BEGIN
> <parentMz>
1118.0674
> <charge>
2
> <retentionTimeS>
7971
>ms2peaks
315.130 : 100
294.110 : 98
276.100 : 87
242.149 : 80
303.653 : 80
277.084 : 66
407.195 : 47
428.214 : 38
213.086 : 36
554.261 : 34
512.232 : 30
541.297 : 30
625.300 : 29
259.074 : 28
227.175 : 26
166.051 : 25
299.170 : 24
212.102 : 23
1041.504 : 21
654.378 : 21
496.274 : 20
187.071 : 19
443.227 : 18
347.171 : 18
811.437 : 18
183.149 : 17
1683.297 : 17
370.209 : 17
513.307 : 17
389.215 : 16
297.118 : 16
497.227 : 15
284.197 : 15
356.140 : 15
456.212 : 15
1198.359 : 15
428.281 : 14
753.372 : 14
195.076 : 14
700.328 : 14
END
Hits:
1) GEQILLSDNAASLAVQAFLQM(ox), 99%
PTMs: oxidation on M21
Cleavages seen: 12 of 20
Organism: Homo sapiens
Observed mass: 2234.120 Da
Termini: one end was not made by the enzyme
Residues whose order the peaks leave open: G1-E2, S7-A10, A11-V15
Labelled peaks:
166.051  y1
187.071  b2
227.175  int IL
242.149  int QI
276.100  y2-H2O
277.084  y2-NH3
284.197  int LAV
294.110  y2
297.118  b3-H2O
299.170  int AVQ
315.130  b3
347.171  int QAF
370.209  int AVQA
389.215  int FLQ
407.195  y3
428.214  b4
541.297  b5
554.261  y4
625.300  y5
654.378  b6
753.372  y6
1041.504  b10

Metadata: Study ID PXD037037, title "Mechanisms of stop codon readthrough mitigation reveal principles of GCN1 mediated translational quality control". Organisms in this study: Caenorhabditis elegans and Homo sapiens. The digest was prepared with trypsin. The measurements used Q Exactive HF as the mass spectrometer and HCD for fragmentation.